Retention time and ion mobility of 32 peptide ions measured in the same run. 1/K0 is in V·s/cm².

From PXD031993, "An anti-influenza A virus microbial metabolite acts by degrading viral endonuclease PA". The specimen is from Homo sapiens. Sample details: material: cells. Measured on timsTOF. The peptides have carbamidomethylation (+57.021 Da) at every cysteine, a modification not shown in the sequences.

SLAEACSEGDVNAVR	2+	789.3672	22.6	1.022
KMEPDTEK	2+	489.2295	6.7	0.843
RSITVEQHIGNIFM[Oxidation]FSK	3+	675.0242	70.5	0.895
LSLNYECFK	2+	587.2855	46.1	0.917
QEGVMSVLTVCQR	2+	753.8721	51.0	1.027
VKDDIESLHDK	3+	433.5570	9.8	0.780
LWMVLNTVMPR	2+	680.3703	78.2	0.972
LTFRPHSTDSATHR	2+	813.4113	8.0	1.064
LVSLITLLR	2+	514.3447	79.9	0.864
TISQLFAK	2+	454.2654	39.0	0.812
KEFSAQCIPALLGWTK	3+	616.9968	71.0	0.843
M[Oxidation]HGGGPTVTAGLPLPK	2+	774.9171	39.1	1.042
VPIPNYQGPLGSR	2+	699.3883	44.2	0.991
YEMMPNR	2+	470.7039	19.0	0.821
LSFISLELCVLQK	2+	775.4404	83.4	1.092
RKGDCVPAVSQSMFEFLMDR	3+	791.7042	73.2	0.937
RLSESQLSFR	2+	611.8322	24.6	0.955
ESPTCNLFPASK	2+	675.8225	35.7	0.943
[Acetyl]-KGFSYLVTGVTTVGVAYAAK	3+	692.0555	77.5	0.987
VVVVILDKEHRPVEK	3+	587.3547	23.7	0.887
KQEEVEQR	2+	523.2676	2.1	0.839
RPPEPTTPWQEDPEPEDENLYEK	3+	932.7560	43.4	0.992
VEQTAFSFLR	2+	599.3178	56.9	0.914
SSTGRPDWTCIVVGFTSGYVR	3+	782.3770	78.7	0.915
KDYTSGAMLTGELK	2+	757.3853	33.9	1.022
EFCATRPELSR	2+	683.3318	21.2	0.975
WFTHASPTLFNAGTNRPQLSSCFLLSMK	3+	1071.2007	72.8	1.124
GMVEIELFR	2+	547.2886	65.0	0.895
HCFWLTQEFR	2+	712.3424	52.4	0.998
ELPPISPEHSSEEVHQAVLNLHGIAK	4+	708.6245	53.6	0.963
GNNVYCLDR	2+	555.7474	22.9	0.867
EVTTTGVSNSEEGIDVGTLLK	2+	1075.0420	60.4	1.253